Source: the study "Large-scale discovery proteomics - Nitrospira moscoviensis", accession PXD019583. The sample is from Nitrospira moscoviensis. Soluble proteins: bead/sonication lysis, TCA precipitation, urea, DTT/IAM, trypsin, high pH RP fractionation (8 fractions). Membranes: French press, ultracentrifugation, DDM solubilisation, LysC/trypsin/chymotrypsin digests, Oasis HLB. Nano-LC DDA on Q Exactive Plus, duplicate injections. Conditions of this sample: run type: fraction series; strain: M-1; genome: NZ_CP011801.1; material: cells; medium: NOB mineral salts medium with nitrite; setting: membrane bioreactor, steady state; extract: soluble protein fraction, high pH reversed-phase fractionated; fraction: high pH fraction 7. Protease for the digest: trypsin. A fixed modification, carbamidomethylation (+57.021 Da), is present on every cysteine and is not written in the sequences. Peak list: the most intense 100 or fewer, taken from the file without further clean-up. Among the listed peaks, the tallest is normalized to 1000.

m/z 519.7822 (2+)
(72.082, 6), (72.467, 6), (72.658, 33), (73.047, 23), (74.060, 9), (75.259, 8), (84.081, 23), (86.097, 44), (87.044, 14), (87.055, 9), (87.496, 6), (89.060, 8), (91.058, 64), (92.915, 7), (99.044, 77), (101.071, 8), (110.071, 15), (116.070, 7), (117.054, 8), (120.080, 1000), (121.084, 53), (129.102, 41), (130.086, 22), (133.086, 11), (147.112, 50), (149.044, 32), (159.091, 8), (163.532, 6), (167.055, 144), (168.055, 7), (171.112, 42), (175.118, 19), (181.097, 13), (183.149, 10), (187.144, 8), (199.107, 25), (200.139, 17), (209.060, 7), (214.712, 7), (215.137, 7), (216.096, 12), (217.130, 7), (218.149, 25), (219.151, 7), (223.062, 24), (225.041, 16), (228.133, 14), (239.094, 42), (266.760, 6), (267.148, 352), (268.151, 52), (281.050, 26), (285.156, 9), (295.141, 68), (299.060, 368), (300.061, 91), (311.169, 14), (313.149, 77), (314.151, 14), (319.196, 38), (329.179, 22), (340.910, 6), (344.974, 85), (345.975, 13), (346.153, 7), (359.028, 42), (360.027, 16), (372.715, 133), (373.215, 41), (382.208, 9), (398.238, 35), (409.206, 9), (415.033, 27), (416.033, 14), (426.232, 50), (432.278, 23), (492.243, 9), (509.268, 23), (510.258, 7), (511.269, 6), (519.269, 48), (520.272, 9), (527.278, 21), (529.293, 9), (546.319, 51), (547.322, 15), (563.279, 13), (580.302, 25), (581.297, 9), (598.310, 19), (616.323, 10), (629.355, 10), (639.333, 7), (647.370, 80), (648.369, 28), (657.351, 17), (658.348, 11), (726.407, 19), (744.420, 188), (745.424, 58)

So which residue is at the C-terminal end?
Lysine (K).

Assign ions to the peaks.
ion	m/z
immonium T	74.060
immonium K-17	84.081
immonium L/I	86.097
immonium N	87.055
immonium F	120.080
immonium F 13C	121.084
y1-18	129.102
y1-17	130.086
y1	147.112
PT-28 internal	171.112
PT-18 internal	181.097
LT-28 internal	187.144
PT internal	199.107
y2-18	200.139
LT internal	215.137
TN internal	216.096
y2	218.149
y2 13C	219.151
NL internal	228.133
a2	267.148
a2 13C	268.151
b2	295.141
TNL-18 internal	311.169
PTN internal	313.149
PTN internal 13C	314.151
y3	319.196
TNL internal	329.179
y7^2+	372.715
y7^2+ 13C	373.215
PTNL internal	426.232
y4	432.278
p-17^2+	511.269
PTNLT internal	527.278
y5-17	529.293
y5	546.319
y5 13C	547.322
y6-18	629.355
y6	647.370
y6 13C	648.369
y7-18	726.407
y7	744.420
y7 13C	745.424

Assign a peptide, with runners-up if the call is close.
FFPTNLTAK
Posterior probability: 0.99
Close rivals: none found